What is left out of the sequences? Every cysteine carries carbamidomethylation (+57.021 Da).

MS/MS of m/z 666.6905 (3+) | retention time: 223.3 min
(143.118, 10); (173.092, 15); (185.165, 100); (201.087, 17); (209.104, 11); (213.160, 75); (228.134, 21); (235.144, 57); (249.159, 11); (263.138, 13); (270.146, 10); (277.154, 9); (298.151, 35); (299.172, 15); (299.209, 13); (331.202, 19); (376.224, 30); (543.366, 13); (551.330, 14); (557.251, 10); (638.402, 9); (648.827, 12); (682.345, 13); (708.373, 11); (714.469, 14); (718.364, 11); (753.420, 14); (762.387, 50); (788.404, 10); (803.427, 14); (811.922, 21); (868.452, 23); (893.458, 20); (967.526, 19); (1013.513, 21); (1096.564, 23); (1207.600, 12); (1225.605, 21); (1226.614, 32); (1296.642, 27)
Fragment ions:
  185.165 a2
  213.160 b2
  235.144 int YV-CO
  762.387 y15(2+)
  298.151 y3
  1226.614 y11 iso1
  376.224 b3
  1296.642 y12
  868.452 y8
  1096.564 y10
  811.922 y16(2+)
  1225.605 y11
  228.134 int GGL
  893.458 y17(2+)
  967.526 y9
  201.087 int AE
  299.172 int GGLA
  173.092 int AE-CO
  753.420 y7
  263.138 int YV
  648.827 y12(2+)
  1207.600 y11-H2O
  249.159 int LY-CO
  209.104 int HA
  277.154 int LY
  638.402 y6
Call: VLYVGGLAEEVDDKVLHAA (confident, 99%)
Precursor mass error: +1.4 ppm
Cleavages seen: 11 of 18
Species: Homo sapiens

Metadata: The sample was obtained from Homo sapiens. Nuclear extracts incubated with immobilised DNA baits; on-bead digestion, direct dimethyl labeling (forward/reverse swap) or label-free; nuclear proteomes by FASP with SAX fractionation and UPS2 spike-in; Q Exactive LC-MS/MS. Conditions of this sample: material: peripheral blood mononuclear cell nuclear extract; treatment: none (nuclear proteome); extract: nuclear extract, FASP digest; method: label-free, UPS2 spike-in. Acquired with HCD fragmentation.